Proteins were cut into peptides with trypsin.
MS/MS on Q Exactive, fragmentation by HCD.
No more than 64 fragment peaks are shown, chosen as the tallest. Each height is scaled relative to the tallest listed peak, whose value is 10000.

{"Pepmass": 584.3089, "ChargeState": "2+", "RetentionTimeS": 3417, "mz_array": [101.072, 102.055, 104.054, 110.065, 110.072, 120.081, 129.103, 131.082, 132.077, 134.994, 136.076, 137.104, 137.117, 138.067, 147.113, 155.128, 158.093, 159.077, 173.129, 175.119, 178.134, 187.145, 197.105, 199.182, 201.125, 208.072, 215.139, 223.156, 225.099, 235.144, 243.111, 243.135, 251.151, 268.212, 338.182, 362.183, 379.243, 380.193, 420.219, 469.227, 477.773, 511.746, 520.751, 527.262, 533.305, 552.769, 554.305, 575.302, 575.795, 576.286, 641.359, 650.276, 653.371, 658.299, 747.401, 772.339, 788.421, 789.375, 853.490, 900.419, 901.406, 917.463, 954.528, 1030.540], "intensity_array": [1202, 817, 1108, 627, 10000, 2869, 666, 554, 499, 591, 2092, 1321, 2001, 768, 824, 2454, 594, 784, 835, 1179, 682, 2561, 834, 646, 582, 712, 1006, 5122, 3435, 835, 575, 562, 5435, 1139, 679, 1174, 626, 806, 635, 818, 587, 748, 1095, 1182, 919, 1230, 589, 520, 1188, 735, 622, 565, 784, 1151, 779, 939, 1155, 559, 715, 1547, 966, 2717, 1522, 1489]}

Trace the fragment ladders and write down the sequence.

Charge 2+ and m/z 584.3089 put the neutral mass of the precursor at 1166.603 Da.

Stepping through the y ions from the C-terminus, beginning from water plus a proton (19.018):
y1 155.128: +136.110 = K(+8.01)
y2 268.212: +113.084 = L/I
y 641.359: +373.147 = unidentified residues
y 788.421: +147.062 = F
y 917.463: +129.042 = E
y 1030.540: +113.077 = L/I
From the last y ion to the intact peptide (MH+): 137.07 = H

b ladder from the N-terminus, baseline proton = 1.007:
b2 251.151: +250.144 = a gap that could be H + L/I
b3 380.193: +129.042 = E
b4 527.262: +147.069 = F
b5 658.299: +131.037 = M
b6 772.339: +114.040 = N
Step from the final b ion to the whole peptide (MH+ - H2O): 377.26 = unidentified residues

Between the cleavages of b 772.339 and y 268.212, by the precursor mass: 128.07 = Q

For the matched peptide, HLEFMNQLK(+8), the calculated mass is 1166.600 Da. Caveat: nothing in these steps tells L from I.

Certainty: very strong, 99%
Annotation:
155.128: y1
268.212: y2
641.359: y5
788.421: y6
917.463: y7
1030.540: y8
251.151: b2
380.193: b3
527.262: b4
658.299: b5
772.339: b6
900.419: b7
137.117: y1-H2O
379.243: y3-NH3
362.183: b3-H2O
223.156: a2
575.302: prec-H2O++
575.795: prec-NH3++
215.139: int(LE-CO)
243.111: int(NQ)
243.135: int(LE)
101.072: imm. Q
102.055: imm. E
104.054: imm. M
110.072: imm. H
120.081: imm. F